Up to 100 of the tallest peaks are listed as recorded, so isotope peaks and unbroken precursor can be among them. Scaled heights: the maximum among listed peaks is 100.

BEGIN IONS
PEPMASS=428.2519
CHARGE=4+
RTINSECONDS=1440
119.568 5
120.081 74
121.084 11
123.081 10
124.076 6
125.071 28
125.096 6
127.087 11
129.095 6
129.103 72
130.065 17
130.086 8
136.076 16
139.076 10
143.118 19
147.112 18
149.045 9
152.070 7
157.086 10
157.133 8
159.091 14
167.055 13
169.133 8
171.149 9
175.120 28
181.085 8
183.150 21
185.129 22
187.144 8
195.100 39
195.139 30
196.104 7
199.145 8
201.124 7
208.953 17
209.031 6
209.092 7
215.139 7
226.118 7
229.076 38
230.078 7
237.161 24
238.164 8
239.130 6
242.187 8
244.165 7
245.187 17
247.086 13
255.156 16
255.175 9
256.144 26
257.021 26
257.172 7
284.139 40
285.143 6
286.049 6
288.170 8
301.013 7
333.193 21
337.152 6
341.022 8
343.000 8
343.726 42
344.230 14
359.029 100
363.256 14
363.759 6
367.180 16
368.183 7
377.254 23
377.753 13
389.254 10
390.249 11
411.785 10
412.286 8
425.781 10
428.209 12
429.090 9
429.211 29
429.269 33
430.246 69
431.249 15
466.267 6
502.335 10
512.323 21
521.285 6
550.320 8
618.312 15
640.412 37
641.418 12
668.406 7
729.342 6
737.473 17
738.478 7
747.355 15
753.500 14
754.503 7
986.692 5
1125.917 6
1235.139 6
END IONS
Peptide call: IKKGGVGLPIEGMPWK
Probability correct: 99%
Could also be: n/a
Calculated mass: 1708.9698 Da; Bonds covered: 10 of 15; Taxon: Nitrospira moscoviensis; Order taken from the database: I1-K2, K3-V6, G12-M13
Assigned peaks:
ion	m/z
y1-H2O+	129.103
y1-NH3+	130.086
y1+	147.112
Imm-W	159.091
b6+++	195.139
b2+	242.187
y2+	333.193
b8++	377.254
b8++ 13C	377.753
b9++	425.781
y3+	430.246
y3+ 13C	431.249
y5+	618.312
b7+	640.412
b7+ 13C	641.418
y6-H2O+	729.342
y6+	747.355
b8+	753.500
b8+ 13C	754.503

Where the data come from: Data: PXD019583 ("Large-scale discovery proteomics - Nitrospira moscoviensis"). The origin of the sample is Nitrospira moscoviensis. Sample conditions: strain: M-1; genome: NZ_CP011801.1; material: cells; medium: NOB mineral salts medium with nitrite; setting: membrane bioreactor, steady state; extract: membrane protein fraction (DDM solubilised). Proteolysis was carried out with trypsin. Acquisition instrument: Q Exactive.